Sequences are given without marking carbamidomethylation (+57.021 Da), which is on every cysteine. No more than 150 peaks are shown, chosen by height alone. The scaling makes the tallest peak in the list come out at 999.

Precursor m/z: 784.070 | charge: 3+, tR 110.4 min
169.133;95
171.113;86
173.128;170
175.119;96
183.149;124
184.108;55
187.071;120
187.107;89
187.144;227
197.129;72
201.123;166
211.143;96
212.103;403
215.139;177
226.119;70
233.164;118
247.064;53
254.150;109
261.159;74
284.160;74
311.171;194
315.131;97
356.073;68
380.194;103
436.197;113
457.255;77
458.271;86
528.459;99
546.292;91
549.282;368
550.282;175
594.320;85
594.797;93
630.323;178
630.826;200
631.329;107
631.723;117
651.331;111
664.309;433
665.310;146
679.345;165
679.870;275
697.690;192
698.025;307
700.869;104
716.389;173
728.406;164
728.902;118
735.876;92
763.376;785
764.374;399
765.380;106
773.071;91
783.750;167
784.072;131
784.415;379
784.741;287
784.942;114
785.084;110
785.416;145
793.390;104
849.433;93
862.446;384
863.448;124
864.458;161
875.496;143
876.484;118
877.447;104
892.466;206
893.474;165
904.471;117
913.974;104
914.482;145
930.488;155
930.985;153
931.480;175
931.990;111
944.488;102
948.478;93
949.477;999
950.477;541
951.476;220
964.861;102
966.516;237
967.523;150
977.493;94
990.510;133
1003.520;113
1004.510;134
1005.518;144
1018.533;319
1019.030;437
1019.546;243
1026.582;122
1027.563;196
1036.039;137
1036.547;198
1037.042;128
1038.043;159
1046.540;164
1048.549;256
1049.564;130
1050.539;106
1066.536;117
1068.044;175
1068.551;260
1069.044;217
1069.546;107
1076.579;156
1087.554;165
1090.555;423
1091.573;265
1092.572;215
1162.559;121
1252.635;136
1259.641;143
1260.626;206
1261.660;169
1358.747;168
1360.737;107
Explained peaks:
mz,ion
949.477,y8
763.376,y6
950.477,y8 M+1
664.309,y5
764.374,y6 M+1
862.446,y7
549.282,y4
1068.551,y19 2+ M+1
1048.549,y9
187.144,a2
951.476,y8 M+2
1069.044,y19 2+ M+2
892.466,b8
630.826,y11 2+ M+1
1036.547,y19-CH4SO 2+ M+1
311.171,internal PNV
630.323,y11 2+
215.139,b2
550.282,y4 M+1
931.480,y16 2+ M+2
1068.044,y19 2+
893.474,b8 M+1
930.488,y16 2+
930.985,y16 2+ M+1
665.310,y5 M+1
1259.641,y11
1036.039,y19-CH4SO 2+
1037.042,y19-CH4SO 2+ M+2
863.448,y7 M+1
436.197,y3
931.990,y16 2+ M+3
651.331,b12 2+
254.150,b3-H2O
631.329,y11 2+ M+2
1069.546,y19 2+ M+3
765.380,y6 M+2
700.869,b13 2+
175.119,y1
735.876,b14-NH3 2+
594.320,b11 2+
197.129,b2-H2O
Putative peptide: LTGM[+15.9949]AFRVPTPNVSVVDLTCR with an M+1 precursor
Estimated confidence: 0.85
Competing matches: -
Formula: C101H169N29O31S2
Calculated monoisotopic mass: 2348.1981 Da
Explained intensity: 43%
Backbone bonds with an ion: 13 of 20
Stretches of unproven order: L1-T2, G3-A5, F6-V8, P9-T10, T19-C20

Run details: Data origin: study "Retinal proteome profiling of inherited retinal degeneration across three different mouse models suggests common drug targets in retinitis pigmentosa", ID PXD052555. Sampled organism(s): Mus musculus. Conditions of this sample: material: retina; genotype: wild type; health: healthy; time: postnatal day 38; setting: dark rearing to postnatal day 28, then cyclic light rearing for 9 days; sex: male. The digest was prepared with trypsin. Instrument: Q Exactive (fragmentation by HCD).